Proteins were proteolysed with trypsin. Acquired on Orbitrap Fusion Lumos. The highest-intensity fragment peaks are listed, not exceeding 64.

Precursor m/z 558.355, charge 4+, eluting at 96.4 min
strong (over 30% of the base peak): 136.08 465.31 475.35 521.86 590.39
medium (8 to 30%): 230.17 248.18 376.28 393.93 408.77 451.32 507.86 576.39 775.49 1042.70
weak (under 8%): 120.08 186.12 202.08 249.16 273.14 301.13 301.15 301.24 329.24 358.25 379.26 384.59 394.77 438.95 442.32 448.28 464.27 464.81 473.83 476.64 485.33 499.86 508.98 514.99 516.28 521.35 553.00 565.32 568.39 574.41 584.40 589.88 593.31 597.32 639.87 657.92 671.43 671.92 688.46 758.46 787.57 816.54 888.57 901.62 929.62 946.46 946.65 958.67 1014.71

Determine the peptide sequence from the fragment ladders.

The precursor ion (m/z 558.355, charge 4+) has a neutral mass of 2229.391 Da.

y series read C-terminus first; origin at water plus a proton (19.018):
y1 376.28: +357.26 = K(+229.16)
y2 475.35: +99.07 = V
y3 574.41: +99.06 = V
y4 688.46: +114.05 = N
y5 775.49: +87.03 = S
y6 888.57: +113.08 = L/I
Mass difference, last y ion to MH+: 1341.83 = a gap, left open

Reading the b ions from the N-terminus, with a proton (1.007) as the start:
b(n) 816.54: +815.53 = a gap, left open
b(n) 929.62: +113.08 = L/I
b(n) 1042.70: +113.08 = L/I

Across the two ladders, b 1042.70 to the complement of y 888.57: 300.14 = a gap (could be H + Y, or N + W, in either order)

Combined: [815.53 Da]LL[300.14 Da]LSNVVK[+229.1629]. These steps give only the mass of each gap. Each L may be isoleucine.

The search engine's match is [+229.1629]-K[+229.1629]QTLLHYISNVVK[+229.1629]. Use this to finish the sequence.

815.53 = [+229.1629]-K[+229.1629]QT (calculated 815.527)
300.14 = HY (calculated 300.122)
The whole peptide comes to 2229.382 Da, against 2229.391 measured.

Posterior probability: 99%
Labelled peaks: {"Imm-Y": 136.08, "internal-SN": 202.08, "intact tag": 230.17, "internal-HY-CO": 273.14, "internal-HY": 301.13, "internal-SNV": 301.15, "b2 2+": 358.25, "y1": 376.28, "b6 3+": 393.93, "b3 2+": 408.77, "b7 3+": 448.28, "b4 2+": 465.31, "y2": 475.35, "b9 3+": 514.99, "b5 2+": 521.86, "b10 3+": 553.00, "y3": 574.41, "b6 2+": 590.39, "y4-NH3": 671.43, "b7 2+": 671.92, "y4": 688.46, "y11 2+": 758.46, "y5": 775.49, "b3": 816.54, "y6": 888.57, "a4": 901.62, "b4": 929.62, "a5": 1014.71, "b5": 1042.70}